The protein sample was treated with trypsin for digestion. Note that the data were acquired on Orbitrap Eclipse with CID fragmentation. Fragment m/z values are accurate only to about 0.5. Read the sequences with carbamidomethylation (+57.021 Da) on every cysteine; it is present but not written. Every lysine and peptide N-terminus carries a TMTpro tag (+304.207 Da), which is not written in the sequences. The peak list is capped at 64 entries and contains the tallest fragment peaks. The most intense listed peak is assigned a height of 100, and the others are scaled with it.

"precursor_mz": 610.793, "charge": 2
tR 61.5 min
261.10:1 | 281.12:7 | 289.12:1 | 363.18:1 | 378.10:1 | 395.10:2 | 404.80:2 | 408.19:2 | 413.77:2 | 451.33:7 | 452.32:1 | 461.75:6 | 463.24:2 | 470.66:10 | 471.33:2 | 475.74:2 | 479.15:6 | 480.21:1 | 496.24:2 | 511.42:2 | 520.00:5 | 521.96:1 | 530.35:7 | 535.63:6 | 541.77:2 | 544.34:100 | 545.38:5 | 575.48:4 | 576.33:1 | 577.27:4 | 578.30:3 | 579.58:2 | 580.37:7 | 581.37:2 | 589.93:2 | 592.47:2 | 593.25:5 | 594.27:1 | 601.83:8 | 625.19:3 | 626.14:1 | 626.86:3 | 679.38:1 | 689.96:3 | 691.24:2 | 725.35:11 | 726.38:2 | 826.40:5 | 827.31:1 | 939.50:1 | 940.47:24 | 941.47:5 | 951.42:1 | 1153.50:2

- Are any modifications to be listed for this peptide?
  No, nothing to report.

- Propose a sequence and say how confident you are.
  SADFTNFD
Conf.: 99%

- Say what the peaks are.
  281.12,y2
395.10,y3
479.15,y4-NH3
480.21,y4-NH3 isotope
496.24,y4
578.30,b3
601.83,precursor-H2O^2+
625.19,y5-H2O
626.14,y5-H2O isotope
725.35,b4
726.38,b4 isotope
826.40,b5
827.31,b5 isotope
940.47,b6
941.47,b6 isotope